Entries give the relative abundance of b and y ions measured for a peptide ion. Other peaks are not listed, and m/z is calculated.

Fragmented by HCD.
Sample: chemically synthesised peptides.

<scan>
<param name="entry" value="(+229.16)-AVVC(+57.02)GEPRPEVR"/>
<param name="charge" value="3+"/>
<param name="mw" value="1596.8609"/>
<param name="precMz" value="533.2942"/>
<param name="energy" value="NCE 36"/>
<m_z>175.119 250.645 274.187 301.207 377.222 400.276 470.254 499.344 500.283 549.800 598.326 599.803 649.338 659.375 662.848 712.382 716.396 753.437 845.439 1099.531</m_z>
<intensity>28 1 57 10 100 26 1 23 22 6 4 4 16 8 53 7 18 4 40 1</intensity>
<ann>"y1" "y4^2+" "y2" "b1" "y6^2+" "b2" "y8^2+" "b3" "y4" "b8^2+" "b9^2+" "y10^2+" "y11^2+" "b4" "b10^2+" "b11^2+" "b5" "y6" "b6" "y9"</ann>
</scan>

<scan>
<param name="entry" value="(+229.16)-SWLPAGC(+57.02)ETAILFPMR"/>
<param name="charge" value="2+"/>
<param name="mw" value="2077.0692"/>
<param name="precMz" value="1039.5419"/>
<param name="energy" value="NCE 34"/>
<m_z>175.119 317.202 403.212 503.282 550.281 616.366 663.365 713.418 731.863 776.449 784.456 841.477 847.486 948.534 1001.508 1077.576 1130.550 1231.598 1237.607 1294.628 1302.635 1365.665 1415.719 1462.718 1528.803 1575.802</m_z>
<intensity>10 42 18 86 9 100 5 2 2 3 6 3 2 5 2 2 2 1 1 5 3 3 2 29 2 2</intensity>
<ann>"y1" "b1" "y3" "b2" "y4" "b3" "y5" "b4" "y13^2+" "y6" "b5" "b6" "y7" "y8" "b7" "y9" "b8" "b9" "y10" "y11" "b10" "y12" "b11" "y13" "b12" "y14"</ann>
</scan>

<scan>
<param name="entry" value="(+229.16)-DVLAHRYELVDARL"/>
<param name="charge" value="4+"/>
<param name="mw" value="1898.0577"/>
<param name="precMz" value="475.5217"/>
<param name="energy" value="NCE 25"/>
<m_z>132.102 237.637 287.171 288.203 307.854 343.713 345.197 359.240 362.208 383.226 405.222 424.567 442.917 444.266 448.246 461.277 474.267 475.940 485.940 514.282 518.963 542.809 557.350 567.817 573.336 607.330 628.387 636.346 663.872 671.865 686.420 713.406 728.407</m_z>
<intensity>1 2 6 2 2 1 14 45 1 1 48 17 45 50 12 7 100 29 2 40 7 1 26 10 24 51 10 42 91 50 6 5 2</intensity>
<ann>"y1" "y4^2+" "y5^2+" "y2" "b6^3+" "y6^2+" "b1" "y3" "b7^3+" "b5^2+" "b8^3+" "y10^3+" "b9^3+" "b2" "y11^3+" "b6^2+" "y4" "b10^3+" "y12^3+" "b11^3+" "y13^3+" "b7^2+" "b3" "y9^2+" "y5" "b8^2+" "b4" "y10^2+" "b9^2+" "y11^2+" "y6" "b10^2+" "y12^2+"</ann>
</scan>

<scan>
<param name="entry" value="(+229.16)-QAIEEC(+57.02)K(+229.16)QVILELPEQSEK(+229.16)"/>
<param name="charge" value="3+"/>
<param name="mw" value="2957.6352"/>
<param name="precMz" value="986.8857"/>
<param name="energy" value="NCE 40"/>
<m_z>358.229 376.276 429.266 505.318 542.350 592.350 659.365 671.393 720.409 723.395 772.929 800.435 829.471 849.452 946.504 950.534 960.466 1059.588 1188.631 1301.715 1445.782 1544.851</m_z>
<intensity>90 100 73 28 34 39 18 31 26 58 35 25 18 13 91 7 17 21 15 14 10 9</intensity>
<ann>"b1" "y1" "b2" "y2" "b3" "y3" "b7^2+" "b4" "y4" "b8^2+" "b9^2+" "b5" "b10^2+" "y5" "y6" "b12^2+" "b6" "y7" "y8" "y9" "b8" "b9"</ann>
</scan>

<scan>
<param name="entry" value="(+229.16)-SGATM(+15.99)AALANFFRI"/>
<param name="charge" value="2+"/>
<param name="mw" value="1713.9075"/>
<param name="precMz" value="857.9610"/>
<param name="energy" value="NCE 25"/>
<m_z>288.203 317.202 374.224 445.261 546.308 582.340 693.344 696.383 764.381 767.420 792.414 835.418 880.504 948.502 951.541 1019.539 1022.578</m_z>
<intensity>20 75 17 58 47 22 23 28 27 43 100 38 23 33 28 25 23</intensity>
<ann>"y2" "b1" "b2" "b3" "b4" "y4" "b5" "y5" "b6" "y6" "b13^2+" "b7" "y7" "b8" "y8" "b9" "y9"</ann>
</scan>

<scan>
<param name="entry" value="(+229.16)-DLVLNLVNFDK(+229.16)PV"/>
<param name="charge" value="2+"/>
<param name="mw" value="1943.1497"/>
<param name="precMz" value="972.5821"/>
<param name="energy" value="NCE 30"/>
<m_z>215.139 345.197 458.281 557.350 572.397 670.434 687.424 784.477 834.492 865.516 897.561 914.043 948.535 996.629 1047.604 1110.672 1160.688 1257.740 1274.731 1372.767 1387.815 1486.883 1599.967</m_z>
<intensity>4 23 30 49 71 29 10 24 9 100 26 5 25 23 17 7 9 5 15 30 15 4 3</intensity>
<ann>"y2" "b1" "b2" "b3" "y3" "b4" "y4" "b5" "y5" "b11^2+" "b6" "b12^2+" "y6" "b7" "y7" "b8" "y8" "b9" "y9" "b10" "y10" "y11" "y12"</ann>
</scan>

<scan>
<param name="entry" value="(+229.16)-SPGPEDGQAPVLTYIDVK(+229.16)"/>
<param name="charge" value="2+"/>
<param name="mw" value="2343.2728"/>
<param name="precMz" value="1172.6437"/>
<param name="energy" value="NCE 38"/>
<m_z>317.202 376.276 414.255 471.276 475.344 590.371 697.372 703.455 812.399 866.518 869.420 967.566 997.479 1014.546 1068.516 1080.650 1179.719 1264.637 1276.771 1347.808 1377.721 1478.769 1532.889 1869.943</m_z>
<intensity>62 56 2 15 100 29 9 15 41 14 5 15 18 7 22 10 2 4 22 6 2 1 5 1</intensity>
<ann>"b1" "y1" "b2" "b3" "y2" "y3" "b5" "y4" "b6" "y5" "b7" "y6" "b8" "y17^2+" "b9" "y7" "y8" "b11" "y9" "y10" "b12" "b13" "y12" "b16"</ann>
</scan>

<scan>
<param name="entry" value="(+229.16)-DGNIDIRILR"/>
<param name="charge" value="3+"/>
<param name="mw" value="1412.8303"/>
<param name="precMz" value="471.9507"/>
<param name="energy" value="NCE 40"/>
<m_z>175.119 279.198 288.203 335.740 345.197 393.253 401.287 402.219 507.283 516.262 535.327 563.825 629.346 744.373</m_z>
<intensity>34 4 7 100 7 1 19 9 4 35 7 1 10 28</intensity>
<ann>"y1" "y4^2+" "y2" "y5^2+" "b1" "y6^2+" "y3" "b2" "b7^2+" "b3" "y9^2+" "b8^2+" "b4" "b5"</ann>
</scan>

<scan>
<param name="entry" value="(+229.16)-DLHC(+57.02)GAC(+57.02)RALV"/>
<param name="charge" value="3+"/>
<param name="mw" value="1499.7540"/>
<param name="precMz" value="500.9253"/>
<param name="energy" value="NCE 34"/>
<m_z>118.086 231.170 298.174 345.197 378.189 406.700 442.218 453.718 458.281 522.247 578.789 595.340 600.284 618.339 635.803 689.376 692.345 746.398 906.428</m_z>
<intensity>7 3 35 91 12 11 6 3 100 5 1 26 4 8 3 7 2 29 20</intensity>
<ann>"y1" "y2" "b3^2+" "b1" "b4^2+" "b5^2+" "b6^2+" "y8^2+" "b2" "y9^2+" "y10^2+" "b3" "b8^2+" "y5" "b9^2+" "y6" "b10^2+" "y7" "y8"</ann>
</scan>

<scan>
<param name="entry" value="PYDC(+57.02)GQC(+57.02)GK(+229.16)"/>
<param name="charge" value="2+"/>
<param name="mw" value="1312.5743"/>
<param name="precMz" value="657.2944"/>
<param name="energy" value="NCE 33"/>
<m_z>261.123 376.150 376.276 433.297 469.723 536.181 593.202 593.328 608.768 721.261 721.386 778.408 938.439 1053.465</m_z>
<intensity>31 55 22 72 11 13 11 100 11 15 26 49 39 55</intensity>
<ann>"b2" "b3" "y1" "y2" "y6^2+" "b4" "b5" "y3" "y8^2+" "b6" "y4" "y5" "y6" "y7"</ann>
</scan>